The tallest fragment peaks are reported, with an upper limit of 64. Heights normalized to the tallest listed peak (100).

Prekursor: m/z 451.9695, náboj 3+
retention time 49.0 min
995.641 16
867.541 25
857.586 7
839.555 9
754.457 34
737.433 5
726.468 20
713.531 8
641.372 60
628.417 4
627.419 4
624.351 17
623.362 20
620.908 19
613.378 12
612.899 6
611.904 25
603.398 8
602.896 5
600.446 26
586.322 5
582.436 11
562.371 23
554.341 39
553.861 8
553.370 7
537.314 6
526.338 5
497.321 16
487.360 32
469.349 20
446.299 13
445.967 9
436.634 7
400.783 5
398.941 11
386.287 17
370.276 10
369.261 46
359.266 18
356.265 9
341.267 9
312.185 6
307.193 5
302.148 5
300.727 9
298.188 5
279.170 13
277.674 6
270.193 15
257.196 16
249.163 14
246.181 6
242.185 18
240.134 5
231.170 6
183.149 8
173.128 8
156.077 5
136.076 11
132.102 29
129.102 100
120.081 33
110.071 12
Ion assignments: 132.102: y(1), 231.170: y(2), 242.185: LK internal, 249.163: b(4)++, 257.196: KK internal, 270.193: b(2), 277.674: b(5)++, 300.727: y(5)++, 312.185: b(6)-H2O++, 341.267: a(3), 356.265: KKV internal, 359.266: y(3), 369.261: b(3), 400.783: y(7)++, 445.967: prec-H2O+++, 446.299: prec-H2O+++ M+1, 469.349: y(4)-H2O, 487.360: y(4), 497.321: b(4), 537.314: b(5)-NH3, 553.370: b(10)-H2O++, 553.861: b(10)-NH3++, 554.341: b(5), 562.371: b(10)++, 600.446: y(5), 602.896: b(11)-H2O++, 611.904: b(11)++, 613.378: a(6), 623.362: b(6)-H2O, 624.351: b(6)-NH3, 641.372: b(6), 713.531: y(6), 737.433: b(7)-NH3, 754.457: b(7), 857.586: y(8), 867.541: b(8), 995.641: b(9)
Proposed peptide: RLVQGSILKKVL (confident)
PTMs: none; Molecular formula: C62H116N18O15; Theoretical neutral mass: 1352.8868 Da; Error: -0.1 ppm; Intensity explained: 64%; Cleavages seen: 10 of 11; Precursor neutral mass: 1352.887 Da; Residues whose order the peaks leave open: R1-L2

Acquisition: Organisms in this study: Escherichia coli and Homo sapiens. Sample details: strain: A549; material: cells. The workflow contained no protease digestion step. Acquired on Orbitrap Exploris 480 with HCD.